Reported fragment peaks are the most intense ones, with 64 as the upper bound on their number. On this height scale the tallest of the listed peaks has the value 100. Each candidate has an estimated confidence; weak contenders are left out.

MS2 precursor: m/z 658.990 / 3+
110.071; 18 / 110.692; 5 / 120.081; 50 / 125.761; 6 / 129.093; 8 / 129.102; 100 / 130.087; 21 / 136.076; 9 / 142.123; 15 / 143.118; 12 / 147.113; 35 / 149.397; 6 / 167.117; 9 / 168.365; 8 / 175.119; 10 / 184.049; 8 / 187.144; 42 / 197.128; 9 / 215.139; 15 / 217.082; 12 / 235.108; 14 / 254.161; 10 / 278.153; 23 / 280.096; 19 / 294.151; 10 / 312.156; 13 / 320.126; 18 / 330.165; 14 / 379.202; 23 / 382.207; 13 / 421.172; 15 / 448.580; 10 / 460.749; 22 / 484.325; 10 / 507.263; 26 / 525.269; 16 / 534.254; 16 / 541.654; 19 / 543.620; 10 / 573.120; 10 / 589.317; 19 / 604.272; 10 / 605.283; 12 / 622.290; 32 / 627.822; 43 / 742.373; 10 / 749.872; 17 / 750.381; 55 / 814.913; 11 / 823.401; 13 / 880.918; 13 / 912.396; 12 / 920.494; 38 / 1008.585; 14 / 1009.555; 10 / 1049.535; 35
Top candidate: ITDFGLC[+47.9847]KEGIKDGATMK
Reliability: 85%
Alternative assignments: nothing close
PTMs: trioxidation on C7
Chemical formula: C83H139N21O30S2
Monoisotopic mass: 1973.9438 Da
Share of listed intensity explained: 69%
Bonds covered: 13 of 17
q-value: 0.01
From protein: RAC-alpha serine/threonine-protein kinase (AKT1, P31749)
Location: 290-307
Species: Homo sapiens
Residues whose order the peaks leave open: I1-T2, L6-C7, G10-I11, G14-A15
Peaks accounted for: [(147.113, "y1"), (278.153, "y2"), (379.202, "y3"), (507.263, "y5"), (622.290, "y6"), (750.381, "y7"), (920.494, "y9"), (460.749, "y9 2+"), (1049.535, "y10"), (525.269, "y10 2+"), (589.317, "y11 2+"), (749.872, "y14 2+"), (823.401, "y15 2+"), (880.918, "y16 2+"), (215.139, "b2"), (330.165, "b3"), (534.254, "b5"), (129.102, "y1-H2O"), (130.087, "y1-NH3"), (604.272, "y6-H2O"), (197.128, "b2-H2O"), (312.156, "b3-H2O"), (187.144, "a2"), (217.082, "internal TD"), (280.096, "internal C[+47.9847]K"), (320.126, "internal DFG"), (421.172, "internal TDFG"), (120.081, "imm F")]

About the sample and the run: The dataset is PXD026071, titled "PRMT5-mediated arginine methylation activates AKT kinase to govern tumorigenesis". The sample was obtained from Homo sapiens. The protein sample was treated with trypsin for digestion. Run on Orbitrap Fusion Lumos, fragmented with HCD.